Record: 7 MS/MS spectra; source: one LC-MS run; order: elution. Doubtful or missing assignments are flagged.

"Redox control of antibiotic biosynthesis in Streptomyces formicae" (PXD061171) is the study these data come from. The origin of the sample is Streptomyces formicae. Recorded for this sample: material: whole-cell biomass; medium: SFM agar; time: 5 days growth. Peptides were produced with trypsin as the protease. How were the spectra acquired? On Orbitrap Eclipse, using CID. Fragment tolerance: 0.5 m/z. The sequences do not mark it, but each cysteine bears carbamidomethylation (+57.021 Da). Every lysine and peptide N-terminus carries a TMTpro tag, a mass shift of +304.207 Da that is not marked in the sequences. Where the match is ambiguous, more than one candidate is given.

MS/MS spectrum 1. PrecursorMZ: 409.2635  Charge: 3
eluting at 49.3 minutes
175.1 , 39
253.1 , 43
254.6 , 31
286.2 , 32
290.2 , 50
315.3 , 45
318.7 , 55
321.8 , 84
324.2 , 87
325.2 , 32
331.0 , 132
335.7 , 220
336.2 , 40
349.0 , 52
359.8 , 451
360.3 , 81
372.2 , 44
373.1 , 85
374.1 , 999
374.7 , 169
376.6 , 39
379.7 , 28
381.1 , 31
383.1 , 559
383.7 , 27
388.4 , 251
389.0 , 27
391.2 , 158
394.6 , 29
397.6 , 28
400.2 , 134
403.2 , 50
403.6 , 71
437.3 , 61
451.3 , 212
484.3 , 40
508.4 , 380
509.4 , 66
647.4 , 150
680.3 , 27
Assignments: 451.3 y1 | 508.4 y2 | 318.7 y4(2+) | 647.4 b4 | 324.2 b4(2+) | 359.8 b5(2+) | 388.4 b6(2+) | 509.4 y2 M+1
Best match: VVSGAGK (85%); alternatively SLAAAGK (10%)
More than one peptide fits the precursor and some of the fragments.
Chemical formula: C42[13C]14H98N10[15N]4O15
Theoretical neutral mass: 1224.7687 Da
Bond coverage: 4 of 6
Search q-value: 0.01

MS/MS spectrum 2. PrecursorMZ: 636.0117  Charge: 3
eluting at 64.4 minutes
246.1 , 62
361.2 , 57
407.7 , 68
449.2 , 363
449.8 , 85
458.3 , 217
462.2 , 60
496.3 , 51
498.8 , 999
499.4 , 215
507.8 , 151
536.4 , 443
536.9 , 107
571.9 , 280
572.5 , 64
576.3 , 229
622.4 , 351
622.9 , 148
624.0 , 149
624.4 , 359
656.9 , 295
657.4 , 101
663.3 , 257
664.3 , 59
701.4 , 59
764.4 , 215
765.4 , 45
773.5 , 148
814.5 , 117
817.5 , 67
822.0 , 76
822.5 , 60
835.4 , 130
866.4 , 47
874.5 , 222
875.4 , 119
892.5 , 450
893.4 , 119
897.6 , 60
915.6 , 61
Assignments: 246.1 y2 | 361.2 y3 | 462.2 y4 | 576.3 y5 | 663.3 y6 | 764.4 y7 | 835.4 y8 | 892.5 y9 | 496.3 y10(2+) | 701.4 b4 | 814.5 b5 | 407.7 b5(2+) | 915.6 b6 | 458.3 b6(2+) | 507.8 b7(2+) | 536.4 b8(2+) | 571.9 b9(2+) | 622.4 b10(2+) | 773.5 b13(2+) | 817.5 y8-H2O | 897.6 b6-H2O | 656.9 b11-H2O(2+) | 822.0 b14-H2O(2+) | 664.3 y6 M+1 | 765.4 y7 M+1 | 893.4 y9 M+1
Best match: VPEAITVGATSNTDAR (99%)
Chemical formula: C74[13C]7H137N21[15N]2O29
Theoretical neutral mass: 1905.0128 Da
Bond coverage: 11 of 15
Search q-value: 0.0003

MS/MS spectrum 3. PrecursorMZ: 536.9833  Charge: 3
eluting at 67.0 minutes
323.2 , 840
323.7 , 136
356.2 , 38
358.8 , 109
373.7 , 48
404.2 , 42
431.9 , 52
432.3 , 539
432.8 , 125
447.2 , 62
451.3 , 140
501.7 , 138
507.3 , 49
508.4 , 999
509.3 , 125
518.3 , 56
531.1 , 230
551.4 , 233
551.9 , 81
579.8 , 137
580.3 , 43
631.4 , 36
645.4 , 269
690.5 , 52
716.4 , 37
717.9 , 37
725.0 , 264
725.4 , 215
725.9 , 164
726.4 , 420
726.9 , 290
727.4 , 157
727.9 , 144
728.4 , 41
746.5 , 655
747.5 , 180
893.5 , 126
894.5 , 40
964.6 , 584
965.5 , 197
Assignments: 451.3 y1 | 508.4 y2 | 645.4 y3 | 323.2 y3(2+) | 716.4 y4 | 358.8 y4(2+) | 432.3 y5(2+) | 404.2 b1 | 518.3 b2 | 631.4 b3 | 746.5 b4 | 373.7 b4(2+) | 893.5 b5 | 447.2 b5(2+) | 964.6 b6 | 551.4 b7(2+) | 579.8 b8(2+) | 531.1 p-H2O(3+) | 509.3 y2 M+1 | 747.5 b4 M+1 | 894.5 b5 M+1 | 965.5 b6 M+1
Best match: VNLDFAHGK (99%)
Chemical formula: C61[13C]14H119N15[15N]4O19
Theoretical neutral mass: 1607.9281 Da
Bond coverage: 8 of 8
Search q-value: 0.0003

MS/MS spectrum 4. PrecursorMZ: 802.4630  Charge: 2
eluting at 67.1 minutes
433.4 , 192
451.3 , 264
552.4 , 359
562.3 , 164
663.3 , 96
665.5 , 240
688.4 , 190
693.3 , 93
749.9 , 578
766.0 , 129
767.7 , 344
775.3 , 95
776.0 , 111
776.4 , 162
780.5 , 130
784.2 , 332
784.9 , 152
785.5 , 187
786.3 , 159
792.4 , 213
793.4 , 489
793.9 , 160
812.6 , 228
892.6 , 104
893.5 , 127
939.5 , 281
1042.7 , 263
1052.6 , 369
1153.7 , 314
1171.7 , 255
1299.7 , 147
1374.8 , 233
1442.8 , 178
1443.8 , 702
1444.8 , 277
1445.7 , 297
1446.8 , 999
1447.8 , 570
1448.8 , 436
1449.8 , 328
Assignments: 451.3 y1 | 552.4 y2 | 665.5 y3 | 812.6 y4 | 1042.7 y6 | 1171.7 y7 | 562.3 b2 | 663.3 b3 | 792.4 b4 | 939.5 b5 | 1052.6 b6 | 1153.7 b7 | 433.4 b1 or y1-H2O | 793.4 p-H2O(2+)
Best match: QETEFLTK (99%)
Chemical formula: C60[13C]14H120N12[15N]4O22
Theoretical neutral mass: 1602.9114 Da
Bond coverage: 7 of 7
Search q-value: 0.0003

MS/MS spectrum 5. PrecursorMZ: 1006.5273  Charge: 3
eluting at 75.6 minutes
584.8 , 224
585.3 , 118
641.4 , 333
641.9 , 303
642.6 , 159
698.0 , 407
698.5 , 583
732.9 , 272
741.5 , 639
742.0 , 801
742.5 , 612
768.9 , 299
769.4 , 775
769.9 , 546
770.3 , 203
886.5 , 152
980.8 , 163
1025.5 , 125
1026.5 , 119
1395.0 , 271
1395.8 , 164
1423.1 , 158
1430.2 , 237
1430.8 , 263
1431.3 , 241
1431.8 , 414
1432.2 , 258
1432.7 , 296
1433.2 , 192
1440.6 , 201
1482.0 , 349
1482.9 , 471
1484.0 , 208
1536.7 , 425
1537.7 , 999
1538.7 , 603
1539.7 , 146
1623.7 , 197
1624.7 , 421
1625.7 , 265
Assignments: 1025.5 y8 | 1536.7 y13 | 768.9 y13(2+) | 1623.7 y14 | 886.5 y20(3+) | 584.8 b5(2+) | 641.4 b6(2+) | 1395.0 b7 | 698.0 b7(2+) | 1482.0 b8 | 741.5 b8(2+) | 1395.8 b7 M+1
Best match: GKYPNLLSPPSDDICYATQNR (90%)
Chemical formula: C120[13C]14H211N31[15N]4O41S
Theoretical neutral mass: 3016.5574 Da
Bond coverage: 6 of 20
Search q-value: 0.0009

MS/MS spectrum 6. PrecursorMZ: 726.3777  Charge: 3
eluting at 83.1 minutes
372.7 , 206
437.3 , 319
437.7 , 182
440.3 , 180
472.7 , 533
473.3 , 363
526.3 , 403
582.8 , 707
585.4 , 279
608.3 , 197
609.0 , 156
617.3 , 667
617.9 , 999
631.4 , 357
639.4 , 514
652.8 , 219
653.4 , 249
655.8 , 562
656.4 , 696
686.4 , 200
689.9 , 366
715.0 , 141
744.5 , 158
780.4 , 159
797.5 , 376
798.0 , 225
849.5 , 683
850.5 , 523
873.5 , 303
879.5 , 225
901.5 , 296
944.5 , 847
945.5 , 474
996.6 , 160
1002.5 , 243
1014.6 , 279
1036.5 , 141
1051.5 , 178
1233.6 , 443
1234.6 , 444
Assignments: 849.5 y7 | 1233.6 y10 | 617.3 y10(2+) | 652.8 y11(2+) | 631.4 b4 | 744.5 b5 | 873.5 b6 | 944.5 b7 | 1002.5 b16(2+) | 608.3 y10-H2O(2+) | 655.8 b10-H2O(2+) | 945.5 b7 M+1
Best match: TPGAIEAPTWPEEFATR (90%)
Chemical formula: C93[13C]7H150N22[15N]2O30
Theoretical neutral mass: 2176.1125 Da
Bond coverage: 6 of 16
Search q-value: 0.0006

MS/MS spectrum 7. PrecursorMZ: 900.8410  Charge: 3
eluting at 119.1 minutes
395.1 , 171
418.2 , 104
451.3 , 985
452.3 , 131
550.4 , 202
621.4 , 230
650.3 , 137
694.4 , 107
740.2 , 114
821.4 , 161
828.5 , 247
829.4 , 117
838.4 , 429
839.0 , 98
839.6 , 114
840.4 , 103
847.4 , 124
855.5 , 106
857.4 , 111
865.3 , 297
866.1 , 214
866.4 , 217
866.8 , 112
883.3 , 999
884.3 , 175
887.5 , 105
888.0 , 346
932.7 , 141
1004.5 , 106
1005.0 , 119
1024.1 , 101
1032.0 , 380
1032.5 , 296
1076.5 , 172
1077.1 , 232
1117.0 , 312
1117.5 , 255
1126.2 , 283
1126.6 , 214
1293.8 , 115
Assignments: 451.3 y1 | 550.4 y2 | 838.4 y6 | 847.4 b14(2+) | 1032.5 b19(2+) | 1076.5 b20(2+) | 821.4 y6-NH3 | 887.5 b15-H2O(2+) | 694.4 y4 or b3 | 1004.5 y19(2+) or b18(2+) | 452.3 y1 M+1
Best match: ELFGEVSLLNAGGTVAGSGSVK (60%)